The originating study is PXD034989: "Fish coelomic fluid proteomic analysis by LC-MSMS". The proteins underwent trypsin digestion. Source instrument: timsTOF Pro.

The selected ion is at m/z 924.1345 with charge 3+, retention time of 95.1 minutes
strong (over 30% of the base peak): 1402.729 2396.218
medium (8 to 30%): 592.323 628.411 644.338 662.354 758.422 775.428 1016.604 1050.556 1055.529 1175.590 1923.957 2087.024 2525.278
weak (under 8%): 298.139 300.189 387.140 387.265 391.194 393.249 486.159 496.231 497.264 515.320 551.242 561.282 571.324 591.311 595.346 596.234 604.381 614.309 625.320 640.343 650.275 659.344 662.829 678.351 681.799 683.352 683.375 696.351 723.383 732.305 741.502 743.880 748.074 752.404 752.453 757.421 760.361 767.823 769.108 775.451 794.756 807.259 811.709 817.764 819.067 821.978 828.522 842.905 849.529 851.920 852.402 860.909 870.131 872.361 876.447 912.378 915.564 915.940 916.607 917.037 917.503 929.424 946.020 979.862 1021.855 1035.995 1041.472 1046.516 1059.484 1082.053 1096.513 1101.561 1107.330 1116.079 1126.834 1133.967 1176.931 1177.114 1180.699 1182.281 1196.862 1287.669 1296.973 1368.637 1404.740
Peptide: SLVYQALFQC(+57.02)GTPEC(+57.02)TSSILQVLR
Reliability: confident
PTMs: carbamidomethylation on C10 and carbamidomethylation on C15
Formula: C121H196N32O38S2
Calculated mass: 2769.3830 Da
Intensity explained: 44%
Cleavages seen: 14 of 23
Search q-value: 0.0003
Neutral mass: 2769.382 Da
Residues the ladder does not order: S1-V3, Y4-Q5, F8-Q9, C10-G11, P13-C15, V22-R24
Labelled peaks: b3 (300.189), y3 (387.265), int. VYQ (391.194), y4 (515.320), b5 (591.311), y5 (628.411), b6-H2O (644.338), b6 (662.354), y6 (741.502), y13-NH3²⁺ (743.880), y13²⁺ (752.404), b7-H2O (757.421), b7-NH3 (758.422), b7 (775.428), y7 (828.522), y15-H2O²⁺ (851.920), y15-NH3²⁺ (852.402), y15²⁺ (860.909), y8 (915.564), y16-H2O²⁺ (915.940), y9 (1016.604), y18-NH3²⁺ (1046.516), b9 (1050.556), y19-NH3²⁺ (1082.053), y11-H2O (1287.669), b12 (1368.637), y12 (1402.729)